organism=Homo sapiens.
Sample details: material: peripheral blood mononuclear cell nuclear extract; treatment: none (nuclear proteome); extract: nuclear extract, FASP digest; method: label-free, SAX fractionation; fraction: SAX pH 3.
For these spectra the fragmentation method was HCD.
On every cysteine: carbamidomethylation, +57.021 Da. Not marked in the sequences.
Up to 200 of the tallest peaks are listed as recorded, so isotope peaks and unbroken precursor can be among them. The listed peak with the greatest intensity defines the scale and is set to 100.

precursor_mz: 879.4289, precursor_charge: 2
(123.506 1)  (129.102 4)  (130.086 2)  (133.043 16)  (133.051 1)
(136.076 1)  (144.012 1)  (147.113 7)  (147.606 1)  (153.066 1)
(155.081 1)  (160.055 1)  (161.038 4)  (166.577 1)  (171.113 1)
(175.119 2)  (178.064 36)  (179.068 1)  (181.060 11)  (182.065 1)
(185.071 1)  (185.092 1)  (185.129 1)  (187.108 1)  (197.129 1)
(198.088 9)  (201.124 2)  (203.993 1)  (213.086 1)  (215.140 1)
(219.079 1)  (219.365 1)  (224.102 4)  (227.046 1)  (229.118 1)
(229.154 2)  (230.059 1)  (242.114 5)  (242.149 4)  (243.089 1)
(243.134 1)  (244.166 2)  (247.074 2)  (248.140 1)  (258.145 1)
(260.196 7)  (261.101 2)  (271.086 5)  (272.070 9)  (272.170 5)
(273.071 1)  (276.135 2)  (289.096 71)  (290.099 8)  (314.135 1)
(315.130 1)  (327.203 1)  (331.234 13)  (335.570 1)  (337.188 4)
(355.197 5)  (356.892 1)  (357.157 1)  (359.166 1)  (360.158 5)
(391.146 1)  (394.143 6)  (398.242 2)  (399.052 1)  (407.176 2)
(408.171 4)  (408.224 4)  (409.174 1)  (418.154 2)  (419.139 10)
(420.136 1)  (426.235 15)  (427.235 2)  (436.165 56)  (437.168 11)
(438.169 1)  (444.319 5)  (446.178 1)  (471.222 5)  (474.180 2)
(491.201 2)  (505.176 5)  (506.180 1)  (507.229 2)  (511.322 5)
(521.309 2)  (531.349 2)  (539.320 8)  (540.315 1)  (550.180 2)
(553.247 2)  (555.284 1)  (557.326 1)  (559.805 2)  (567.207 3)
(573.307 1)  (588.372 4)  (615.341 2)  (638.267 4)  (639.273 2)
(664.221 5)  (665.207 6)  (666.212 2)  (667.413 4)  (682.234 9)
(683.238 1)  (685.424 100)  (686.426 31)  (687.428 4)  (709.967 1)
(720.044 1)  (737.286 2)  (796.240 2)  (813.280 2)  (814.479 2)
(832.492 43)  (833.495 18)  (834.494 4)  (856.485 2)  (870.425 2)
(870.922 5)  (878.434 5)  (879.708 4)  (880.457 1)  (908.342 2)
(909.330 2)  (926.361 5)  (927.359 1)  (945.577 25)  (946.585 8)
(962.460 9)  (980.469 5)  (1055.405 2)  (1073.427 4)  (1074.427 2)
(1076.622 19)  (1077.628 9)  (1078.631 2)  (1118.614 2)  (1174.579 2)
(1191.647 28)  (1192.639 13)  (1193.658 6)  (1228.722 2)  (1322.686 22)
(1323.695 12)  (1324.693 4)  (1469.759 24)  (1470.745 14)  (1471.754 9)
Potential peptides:
  CQFMDMLFPGSIALK 99%
Formula: C79H124N18O21S3
Monoisotopic mass: 1756.8351 Da
Error: +4.7 ppm
Matched intensity: 75%
Backbone bonds with an ion: 13 of 14
From protein: Microtubule-associated protein RP/EB family member 1 (MAPRE1, Q15691)
Residues: 45-59
Residues the ladder does not order: C1-Q2
Annotation:
* 129.102 = y(1)-H2O
* 130.086 = y(1)-NH3
* 133.043 = a(1)
* 147.113 = y(1)
* 155.081 = internal-PG
* 185.129 = internal-IA
* 201.124 = internal-SI
* 219.079 = internal-MD-CO
* 224.102 = internal-PGS-H2O
* 242.114 = internal-PGS
* 247.074 = internal-MD
* 248.140 = internal-QF-CO
* 258.145 = internal-GSI
* 260.196 = y(2)
* 261.101 = a(2)
* 271.086 = b(2)-H2O
* 272.070 = b(2)-NH3
* 273.071 = b(2)-NH3 isotope
* 276.135 = internal-QF
* 289.096 = b(2)
* 290.099 = b(2) isotope
* 331.234 = y(3)
* 355.197 = internal-PGSI
* 360.158 = internal-DML
* 394.143 = internal-FMD
* 407.176 = internal-QFM
* 408.171 = a(3)
* 409.174 = a(3) isotope
* 418.154 = b(3)-H2O
* 419.139 = b(3)-NH3
* 426.235 = internal-PGSIA
* 427.235 = internal-PGSIA isotope
* 436.165 = b(3)
* 437.168 = b(3) isotope
* 438.169 = b(3) 2nd isotope
* 444.319 = y(4)
* 491.201 = internal-MDML
* 507.229 = internal-DMLF
* 531.349 = y(5)
* 539.320 = internal-PGSIAL
* 550.180 = b(4)-NH3
* 567.207 = b(4)
* 588.372 = y(6)
* 664.221 = b(5)-H2O
* 665.207 = b(5)-NH3
* 666.212 = b(5)-NH3 isotope
* 667.413 = y(7)-H2O
* 682.234 = b(5)
* 683.238 = b(5) isotope
* 685.424 = y(7)
* 686.426 = y(7) isotope
* 687.428 = y(7) 2nd isotope
* 796.240 = b(6)-NH3
* 813.280 = b(6)
* 814.479 = y(8)-H2O
* 832.492 = y(8)
* 833.495 = y(8) isotope
* 834.494 = y(8) 2nd isotope
* 870.425 = parent-H2O++
* 908.342 = b(7)-H2O
* 909.330 = b(7)-NH3
* 926.361 = b(7)
* 927.359 = b(7) isotope
* 945.577 = y(9)
* 946.585 = y(9) isotope
* 1055.405 = b(8)-H2O
* 1073.427 = b(8)
* 1074.427 = b(8) isotope
* 1076.622 = y(10)
* 1077.628 = y(10) isotope
* 1078.631 = y(10) 2nd isotope
* 1191.647 = y(11)
* 1322.686 = y(12)
* 1323.695 = y(12) isotope
* 1324.693 = y(12) 2nd isotope
* 1469.759 = y(13)